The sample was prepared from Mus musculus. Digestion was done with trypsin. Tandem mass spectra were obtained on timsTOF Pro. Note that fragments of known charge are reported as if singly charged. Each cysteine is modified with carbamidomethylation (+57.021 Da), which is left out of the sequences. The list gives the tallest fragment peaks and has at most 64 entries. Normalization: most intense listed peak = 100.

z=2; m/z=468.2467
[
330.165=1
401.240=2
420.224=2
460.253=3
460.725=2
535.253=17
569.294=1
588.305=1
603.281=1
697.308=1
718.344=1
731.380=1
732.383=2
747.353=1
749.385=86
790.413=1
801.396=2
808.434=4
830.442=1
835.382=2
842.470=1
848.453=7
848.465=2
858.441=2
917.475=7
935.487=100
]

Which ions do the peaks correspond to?
935.487 = parent+ | 749.385 = y(6)+ | 535.253 = y(5)+ | 848.453 = y(7)+ | 401.240 = b(3)+ | 420.224 = y(4)+ | 718.344 = b(6)+ | 830.442 = y(7)-H2O+ | 330.165 = internal-K[hydroxyisobutyryl]D | 731.380 = y(6)-H2O+ | 569.294 = b(5)-H2O+

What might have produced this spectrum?
SVK[hydroxyisobutyryl]DAMAK
ID confidence: 90%
Lower-ranked matches: n/a

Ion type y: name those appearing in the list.
y4, y5, y6 and y7.

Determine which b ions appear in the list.
b3 and b6.

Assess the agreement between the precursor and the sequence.
We calculate m/z 468.2470, so the error is -0.6 ppm.